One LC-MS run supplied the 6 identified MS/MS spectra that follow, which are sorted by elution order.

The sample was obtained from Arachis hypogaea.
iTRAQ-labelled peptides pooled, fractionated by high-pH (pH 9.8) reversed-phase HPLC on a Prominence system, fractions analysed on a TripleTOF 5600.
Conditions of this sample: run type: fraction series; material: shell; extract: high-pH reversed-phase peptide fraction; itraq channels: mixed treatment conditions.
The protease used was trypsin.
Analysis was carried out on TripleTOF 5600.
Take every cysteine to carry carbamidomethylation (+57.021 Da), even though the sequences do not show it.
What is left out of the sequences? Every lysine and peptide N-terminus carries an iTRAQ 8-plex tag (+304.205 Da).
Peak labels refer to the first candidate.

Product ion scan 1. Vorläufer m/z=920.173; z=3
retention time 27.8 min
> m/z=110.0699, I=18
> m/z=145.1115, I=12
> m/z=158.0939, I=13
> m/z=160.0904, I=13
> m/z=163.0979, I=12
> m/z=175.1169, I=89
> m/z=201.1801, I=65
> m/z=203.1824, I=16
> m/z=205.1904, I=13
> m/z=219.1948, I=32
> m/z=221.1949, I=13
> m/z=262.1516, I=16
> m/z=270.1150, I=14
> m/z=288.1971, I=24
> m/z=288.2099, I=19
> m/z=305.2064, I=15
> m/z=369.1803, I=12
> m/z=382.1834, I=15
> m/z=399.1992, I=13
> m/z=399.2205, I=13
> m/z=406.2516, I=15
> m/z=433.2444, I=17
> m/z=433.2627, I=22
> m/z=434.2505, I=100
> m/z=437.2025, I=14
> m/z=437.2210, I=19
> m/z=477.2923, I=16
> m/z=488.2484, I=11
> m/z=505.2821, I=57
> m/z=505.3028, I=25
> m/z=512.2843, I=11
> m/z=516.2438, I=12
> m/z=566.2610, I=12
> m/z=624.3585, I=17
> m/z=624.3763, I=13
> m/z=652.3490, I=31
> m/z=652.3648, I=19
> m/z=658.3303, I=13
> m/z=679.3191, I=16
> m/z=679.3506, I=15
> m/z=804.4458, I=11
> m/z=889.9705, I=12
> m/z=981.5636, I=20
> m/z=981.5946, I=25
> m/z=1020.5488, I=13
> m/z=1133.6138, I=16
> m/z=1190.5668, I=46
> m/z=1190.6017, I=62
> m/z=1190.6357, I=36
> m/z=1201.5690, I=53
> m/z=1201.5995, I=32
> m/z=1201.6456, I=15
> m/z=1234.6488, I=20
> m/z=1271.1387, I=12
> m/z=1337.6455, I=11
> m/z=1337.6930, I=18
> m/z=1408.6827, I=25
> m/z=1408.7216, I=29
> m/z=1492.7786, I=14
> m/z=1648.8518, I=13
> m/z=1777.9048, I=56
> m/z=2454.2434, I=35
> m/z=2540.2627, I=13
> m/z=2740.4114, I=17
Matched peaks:
b1 434.2505
y1 175.1169
y14 1777.9048
b3 981.5946
y10 1234.6488
y3 437.2210
y9 1133.6138
y5 679.3506
y12 1492.7786
y8 1020.5488
y13 1648.8518
y1-NH3 158.0939
int REET 516.2438
y4 566.2610
b8-H2O++ 804.4458
ID: EKDEREETLVLEIEFDR
Match probability: 0.99

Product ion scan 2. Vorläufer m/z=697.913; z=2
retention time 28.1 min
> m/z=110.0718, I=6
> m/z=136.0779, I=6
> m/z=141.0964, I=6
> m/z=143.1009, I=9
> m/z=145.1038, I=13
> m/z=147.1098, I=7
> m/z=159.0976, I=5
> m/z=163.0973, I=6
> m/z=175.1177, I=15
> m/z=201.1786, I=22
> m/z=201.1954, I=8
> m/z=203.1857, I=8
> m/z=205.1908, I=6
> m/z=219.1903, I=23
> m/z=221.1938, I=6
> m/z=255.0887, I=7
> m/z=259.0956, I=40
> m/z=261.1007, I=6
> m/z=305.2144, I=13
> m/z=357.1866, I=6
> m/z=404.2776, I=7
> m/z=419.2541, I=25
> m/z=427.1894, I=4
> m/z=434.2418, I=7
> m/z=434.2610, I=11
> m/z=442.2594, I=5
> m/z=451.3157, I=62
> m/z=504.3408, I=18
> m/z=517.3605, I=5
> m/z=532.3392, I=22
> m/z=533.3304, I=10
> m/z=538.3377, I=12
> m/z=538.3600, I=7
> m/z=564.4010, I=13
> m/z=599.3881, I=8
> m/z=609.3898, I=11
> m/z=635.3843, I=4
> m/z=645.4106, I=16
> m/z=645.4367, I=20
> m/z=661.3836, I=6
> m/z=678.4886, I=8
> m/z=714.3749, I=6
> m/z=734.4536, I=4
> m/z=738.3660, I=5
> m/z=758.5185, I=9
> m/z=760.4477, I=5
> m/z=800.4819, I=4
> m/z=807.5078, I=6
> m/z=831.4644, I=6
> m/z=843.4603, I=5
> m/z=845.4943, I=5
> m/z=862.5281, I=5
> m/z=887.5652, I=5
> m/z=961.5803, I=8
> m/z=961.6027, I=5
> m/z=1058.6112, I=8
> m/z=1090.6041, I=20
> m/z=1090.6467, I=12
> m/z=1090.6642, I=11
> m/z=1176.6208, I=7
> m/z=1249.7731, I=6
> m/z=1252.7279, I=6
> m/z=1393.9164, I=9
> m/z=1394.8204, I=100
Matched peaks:
parent 1394.8204
b7-NH3 1090.6041
y1 175.1177
cleaved tag 305.2144
b1 434.2610
b2 533.3304
y8 961.5803
b3 661.3836
immonium Y 136.0779
y7 862.5281
b4 760.4477
y7-NH3 845.4943
y5 635.3843
y6 734.4536
ID: EVQVAYLLR
Match probability: 0.90

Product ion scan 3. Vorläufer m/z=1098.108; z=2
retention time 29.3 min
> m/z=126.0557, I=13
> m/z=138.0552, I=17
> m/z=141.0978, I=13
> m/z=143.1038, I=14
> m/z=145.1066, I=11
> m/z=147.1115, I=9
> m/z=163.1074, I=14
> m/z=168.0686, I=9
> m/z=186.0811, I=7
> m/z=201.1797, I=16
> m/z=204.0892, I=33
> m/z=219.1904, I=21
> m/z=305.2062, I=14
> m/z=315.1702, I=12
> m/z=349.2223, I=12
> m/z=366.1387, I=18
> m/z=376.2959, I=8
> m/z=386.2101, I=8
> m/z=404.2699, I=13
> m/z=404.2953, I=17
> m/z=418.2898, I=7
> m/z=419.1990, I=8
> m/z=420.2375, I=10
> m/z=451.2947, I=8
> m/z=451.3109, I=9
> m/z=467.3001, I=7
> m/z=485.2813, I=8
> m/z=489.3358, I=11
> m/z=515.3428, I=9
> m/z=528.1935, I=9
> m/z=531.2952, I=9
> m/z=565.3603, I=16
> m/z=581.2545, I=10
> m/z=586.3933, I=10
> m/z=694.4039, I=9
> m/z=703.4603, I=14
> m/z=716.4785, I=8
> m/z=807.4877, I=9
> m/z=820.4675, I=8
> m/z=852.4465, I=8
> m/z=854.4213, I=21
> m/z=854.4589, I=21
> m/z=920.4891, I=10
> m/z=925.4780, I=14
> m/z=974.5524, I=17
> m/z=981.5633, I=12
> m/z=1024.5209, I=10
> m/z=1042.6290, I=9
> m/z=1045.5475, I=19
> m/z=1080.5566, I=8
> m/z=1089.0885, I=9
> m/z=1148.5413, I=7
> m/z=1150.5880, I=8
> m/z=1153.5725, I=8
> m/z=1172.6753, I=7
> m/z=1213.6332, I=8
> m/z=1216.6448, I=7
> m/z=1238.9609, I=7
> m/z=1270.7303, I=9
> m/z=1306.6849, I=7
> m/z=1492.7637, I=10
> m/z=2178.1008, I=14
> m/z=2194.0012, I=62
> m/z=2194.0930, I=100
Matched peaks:
b6 974.5524
y2 565.3603
y4 807.4877
y3 694.4039
parent-H2O++ 1089.0885
y1 451.3109
y7 1150.5880
ID: VQALEEANNDLENK
Match probability: 0.90

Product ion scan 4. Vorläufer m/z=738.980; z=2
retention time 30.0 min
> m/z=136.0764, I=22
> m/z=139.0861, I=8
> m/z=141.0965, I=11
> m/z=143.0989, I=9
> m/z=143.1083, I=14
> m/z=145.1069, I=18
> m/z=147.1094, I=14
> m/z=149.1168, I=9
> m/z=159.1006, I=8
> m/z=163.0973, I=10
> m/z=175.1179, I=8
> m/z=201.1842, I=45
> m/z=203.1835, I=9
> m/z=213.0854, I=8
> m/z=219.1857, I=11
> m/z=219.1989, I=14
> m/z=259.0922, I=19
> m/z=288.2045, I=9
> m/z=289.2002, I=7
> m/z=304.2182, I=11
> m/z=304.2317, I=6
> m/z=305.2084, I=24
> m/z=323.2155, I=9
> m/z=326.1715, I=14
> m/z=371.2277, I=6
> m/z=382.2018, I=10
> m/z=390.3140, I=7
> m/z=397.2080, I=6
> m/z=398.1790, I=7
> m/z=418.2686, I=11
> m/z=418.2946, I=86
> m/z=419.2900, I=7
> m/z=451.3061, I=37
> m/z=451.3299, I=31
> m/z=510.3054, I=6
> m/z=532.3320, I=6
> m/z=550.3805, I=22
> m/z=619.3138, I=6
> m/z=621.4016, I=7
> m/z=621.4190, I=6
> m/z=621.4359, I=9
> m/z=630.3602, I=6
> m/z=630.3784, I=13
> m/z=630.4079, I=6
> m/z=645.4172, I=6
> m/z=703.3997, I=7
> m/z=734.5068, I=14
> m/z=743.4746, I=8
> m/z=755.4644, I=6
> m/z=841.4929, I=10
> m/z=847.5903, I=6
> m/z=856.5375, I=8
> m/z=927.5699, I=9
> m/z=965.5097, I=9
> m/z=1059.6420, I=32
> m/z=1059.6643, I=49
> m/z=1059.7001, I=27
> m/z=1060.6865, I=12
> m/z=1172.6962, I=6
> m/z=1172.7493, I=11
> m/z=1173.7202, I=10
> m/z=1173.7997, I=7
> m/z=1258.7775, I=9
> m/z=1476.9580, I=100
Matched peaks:
parent 1476.9580
b1 418.2946
y7 1059.6643
cleaved tag 305.2084
y2 550.3805
int PDL 326.1715
y4 734.5068
b3 630.3784
b6 927.5699
b5 856.5375
b4 743.4746
y3 621.4190
y5 847.5903
ID: LPDLIAVK
Match probability: 0.99

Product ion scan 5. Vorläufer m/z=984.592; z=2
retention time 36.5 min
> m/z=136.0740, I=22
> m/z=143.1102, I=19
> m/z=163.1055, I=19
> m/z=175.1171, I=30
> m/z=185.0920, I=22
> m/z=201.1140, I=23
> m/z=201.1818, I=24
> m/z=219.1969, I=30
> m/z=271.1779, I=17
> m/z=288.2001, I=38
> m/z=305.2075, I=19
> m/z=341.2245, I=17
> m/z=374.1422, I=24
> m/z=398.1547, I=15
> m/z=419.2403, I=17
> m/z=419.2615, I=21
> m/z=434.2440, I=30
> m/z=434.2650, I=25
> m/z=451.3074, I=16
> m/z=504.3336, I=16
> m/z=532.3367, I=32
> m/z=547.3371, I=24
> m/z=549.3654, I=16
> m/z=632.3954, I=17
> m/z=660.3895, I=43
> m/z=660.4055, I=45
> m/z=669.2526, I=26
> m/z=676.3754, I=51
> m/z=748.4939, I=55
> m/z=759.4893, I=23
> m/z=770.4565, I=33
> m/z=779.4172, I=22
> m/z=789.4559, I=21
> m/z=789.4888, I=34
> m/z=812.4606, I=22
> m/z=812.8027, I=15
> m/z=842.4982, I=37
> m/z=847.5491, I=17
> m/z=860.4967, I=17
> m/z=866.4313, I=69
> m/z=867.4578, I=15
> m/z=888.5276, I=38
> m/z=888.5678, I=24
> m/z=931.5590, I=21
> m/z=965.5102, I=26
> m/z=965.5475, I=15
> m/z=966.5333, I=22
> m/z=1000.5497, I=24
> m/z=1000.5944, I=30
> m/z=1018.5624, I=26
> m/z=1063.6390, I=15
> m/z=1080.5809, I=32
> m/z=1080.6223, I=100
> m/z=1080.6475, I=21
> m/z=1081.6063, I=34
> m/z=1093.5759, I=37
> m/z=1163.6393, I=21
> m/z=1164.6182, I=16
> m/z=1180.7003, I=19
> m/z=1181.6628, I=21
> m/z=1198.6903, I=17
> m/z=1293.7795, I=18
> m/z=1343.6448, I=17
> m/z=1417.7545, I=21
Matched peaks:
y10 1080.6223
b3 676.3754
b5 888.5276
b7-H2O 1081.6063
y7 770.4565
y1 175.1171
b1 434.2440
b2 547.3371
y9-NH3 966.5333
b4 789.4559
b8-NH3 1181.6628
b8-H2O 1180.7003
b8 1198.6903
y3-H2O 341.2245
y9-H2O 965.5475
ID: ELELVPNVPQVSLAR
Match probability: 0.90

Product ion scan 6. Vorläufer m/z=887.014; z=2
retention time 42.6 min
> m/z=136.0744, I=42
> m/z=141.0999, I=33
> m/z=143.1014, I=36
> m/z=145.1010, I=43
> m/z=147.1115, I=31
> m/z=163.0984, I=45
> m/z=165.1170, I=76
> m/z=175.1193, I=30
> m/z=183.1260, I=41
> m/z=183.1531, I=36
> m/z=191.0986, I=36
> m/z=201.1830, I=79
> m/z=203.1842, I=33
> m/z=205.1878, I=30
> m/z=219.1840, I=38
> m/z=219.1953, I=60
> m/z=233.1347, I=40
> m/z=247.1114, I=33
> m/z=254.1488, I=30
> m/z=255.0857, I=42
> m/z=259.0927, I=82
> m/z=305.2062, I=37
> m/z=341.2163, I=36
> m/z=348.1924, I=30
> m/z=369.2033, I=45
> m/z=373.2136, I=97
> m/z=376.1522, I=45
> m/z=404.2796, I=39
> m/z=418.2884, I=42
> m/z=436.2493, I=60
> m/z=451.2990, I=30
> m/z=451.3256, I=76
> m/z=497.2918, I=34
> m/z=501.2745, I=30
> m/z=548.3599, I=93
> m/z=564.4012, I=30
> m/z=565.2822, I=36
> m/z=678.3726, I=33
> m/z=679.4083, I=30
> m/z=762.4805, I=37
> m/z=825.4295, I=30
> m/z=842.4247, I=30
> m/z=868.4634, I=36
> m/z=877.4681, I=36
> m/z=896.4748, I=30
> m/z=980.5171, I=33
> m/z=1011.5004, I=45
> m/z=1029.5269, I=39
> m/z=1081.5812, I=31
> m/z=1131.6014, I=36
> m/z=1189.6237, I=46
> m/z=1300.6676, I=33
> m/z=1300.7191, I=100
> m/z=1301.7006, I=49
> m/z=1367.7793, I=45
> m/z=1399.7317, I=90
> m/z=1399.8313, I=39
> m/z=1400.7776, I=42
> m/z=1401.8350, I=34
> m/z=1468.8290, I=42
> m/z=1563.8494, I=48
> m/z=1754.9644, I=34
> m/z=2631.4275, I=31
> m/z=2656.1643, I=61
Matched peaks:
y2 548.3599
b1 436.2493
b6 1011.5004
b3 678.3726
b5 896.4748
ID: MELFADITPK
Match probability: 0.90